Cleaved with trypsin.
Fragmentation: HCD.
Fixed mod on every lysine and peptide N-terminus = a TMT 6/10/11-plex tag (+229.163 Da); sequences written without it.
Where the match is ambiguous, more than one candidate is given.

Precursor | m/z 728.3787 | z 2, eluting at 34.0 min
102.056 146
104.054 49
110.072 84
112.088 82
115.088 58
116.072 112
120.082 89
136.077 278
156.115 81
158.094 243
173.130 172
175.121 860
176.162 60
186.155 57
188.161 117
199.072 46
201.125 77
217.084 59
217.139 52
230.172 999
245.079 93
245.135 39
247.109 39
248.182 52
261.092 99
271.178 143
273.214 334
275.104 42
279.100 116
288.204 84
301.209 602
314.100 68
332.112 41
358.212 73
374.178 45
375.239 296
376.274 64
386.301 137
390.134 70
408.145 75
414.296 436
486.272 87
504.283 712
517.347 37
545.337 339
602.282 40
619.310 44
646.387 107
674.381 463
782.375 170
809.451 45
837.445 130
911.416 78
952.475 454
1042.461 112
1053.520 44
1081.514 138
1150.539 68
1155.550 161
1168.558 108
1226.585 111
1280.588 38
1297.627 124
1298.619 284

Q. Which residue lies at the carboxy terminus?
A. R, arginine.

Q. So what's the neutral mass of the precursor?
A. Taking the proton mass 1.00728 off the m/z and then multiplying by 2 gives 1454.743 Da.

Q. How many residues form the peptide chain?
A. A total of 10 residues.

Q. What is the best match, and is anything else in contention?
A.
1. ALMEYDESLR	99%

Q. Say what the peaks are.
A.
230.172 → tag ion
175.121 → y1
504.283 → y4
301.209 → b1
674.381 → b4
952.475 → b6
414.296 → b2
545.337 → b3
273.214 → a1
375.239 → y3
136.077 → immonium Y
158.094 → y1-NH3
173.130 → internal SL-CO
782.375 → y6
1155.550 → y9
102.056 → immonium E
271.178 → y2-NH3
1081.514 → b7
386.301 → a2
837.445 → b5
279.100 → internal YD
1042.461 → y8
1168.558 → b8
646.387 → a4
261.092 → internal ME
245.079 → internal DE
486.272 → y4-H2O
288.204 → y2
112.088 → immonium R-NH3
911.416 → y7
201.125 → internal SL
408.145 → internal EYD
358.212 → y3-NH3
390.134 → internal EYD-H2O
314.100 → internal DES-H2O
1150.539 → b8-H2O
217.084 → internal ES
217.139 → internal LM-CO
104.054 → immonium M
199.072 → internal ES-H2O
809.451 → a5
374.178 → internal LME
1053.520 → a7
619.310 → y5
332.112 → internal DES
602.282 → y5-NH3
245.135 → internal LM
517.347 → a3

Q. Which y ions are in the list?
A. y1, y2, y3, y4, y5, y6, y7, y8 and y9.